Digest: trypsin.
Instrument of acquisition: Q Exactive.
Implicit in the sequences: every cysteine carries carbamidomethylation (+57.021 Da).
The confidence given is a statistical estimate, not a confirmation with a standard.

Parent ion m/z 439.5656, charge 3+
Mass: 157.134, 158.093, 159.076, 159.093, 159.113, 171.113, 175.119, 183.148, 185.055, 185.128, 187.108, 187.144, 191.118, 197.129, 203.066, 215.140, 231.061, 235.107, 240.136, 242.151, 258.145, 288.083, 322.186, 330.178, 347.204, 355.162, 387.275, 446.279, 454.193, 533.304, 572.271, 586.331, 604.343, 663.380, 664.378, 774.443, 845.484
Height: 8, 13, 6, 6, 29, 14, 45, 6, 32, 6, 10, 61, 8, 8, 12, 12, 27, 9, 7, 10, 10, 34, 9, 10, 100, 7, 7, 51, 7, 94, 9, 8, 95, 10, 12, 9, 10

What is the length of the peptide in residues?
A total of 14 residues.

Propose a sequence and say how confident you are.
DDGLAAGIASVATR
Reliability: 0.99
Close rivals: n/a

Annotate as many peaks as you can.
157.134	int. LA-28
158.093	y1-17
159.076	int. AS
159.113	int. SV-28
171.113	int. GL
175.119	y1
185.128	int. LA
187.108	int. SV
203.066	a2
231.061	b2
240.136	int. ASV-18
242.151	int. GLA
258.145	int. ASV
288.083	b3
330.178	y3-17
347.204	y3
454.193	b5-18
533.304	y5
586.331	y6-18
604.343	y6
774.443	y8
845.484	y9

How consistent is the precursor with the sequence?
The calculated m/z is 439.5650, so the error is +1.3 ppm.

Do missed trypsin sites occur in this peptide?
No missed sites.